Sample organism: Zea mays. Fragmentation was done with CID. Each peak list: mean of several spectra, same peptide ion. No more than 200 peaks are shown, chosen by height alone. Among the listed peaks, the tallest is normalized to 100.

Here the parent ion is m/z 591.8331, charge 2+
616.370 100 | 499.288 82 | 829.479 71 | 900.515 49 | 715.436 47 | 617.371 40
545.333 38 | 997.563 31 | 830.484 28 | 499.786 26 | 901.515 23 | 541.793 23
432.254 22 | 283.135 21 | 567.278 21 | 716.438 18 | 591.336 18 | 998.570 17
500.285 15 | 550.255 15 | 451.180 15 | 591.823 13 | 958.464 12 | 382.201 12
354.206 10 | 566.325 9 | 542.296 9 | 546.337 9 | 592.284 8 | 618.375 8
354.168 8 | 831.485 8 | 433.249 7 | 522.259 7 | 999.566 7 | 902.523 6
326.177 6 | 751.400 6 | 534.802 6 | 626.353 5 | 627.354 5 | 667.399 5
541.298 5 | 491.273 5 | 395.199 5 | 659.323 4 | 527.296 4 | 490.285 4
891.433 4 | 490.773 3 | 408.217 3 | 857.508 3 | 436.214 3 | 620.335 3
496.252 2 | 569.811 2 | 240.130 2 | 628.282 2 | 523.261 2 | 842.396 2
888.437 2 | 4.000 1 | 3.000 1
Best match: GGAPANVAIAVSR - 99%
Modifications: none | Theoretical neutral mass: 1181.6517 Da | Organism: Zea mays
Annotation: 432.25 -> y4, 545.33 -> y5, 616.37 -> y6, 715.44 -> y7, 829.48 -> y8, 900.52 -> y9, 997.56 -> y10, 499.29 -> y10^2, 534.80 -> y11^2, 283.14 -> b4, 354.17 -> b5, 567.28 -> b7, 751.40 -> b9, 490.29 -> y10-H2O^2, 490.77 -> y10-NH3^2, 550.26 -> b7-NH3, 326.18 -> a5, 591.82 -> precursor^2, 240.13 -> int(APA), 382.20 -> int(PANV), 566.33 -> int(PANVAI), 499.79 -> y10^2 M+1, 500.29 -> y10^2 M+2, 546.34 -> y5 M+1, 617.37 -> y6 M+1, 618.38 -> y6 M+2, 716.44 -> y7 M+1, 830.48 -> y8 M+1, 831.49 -> y8 M+2, 901.52 -> y9 M+1, 902.52 -> y9 M+2, 998.57 -> y10 M+1, 999.57 -> y10 M+2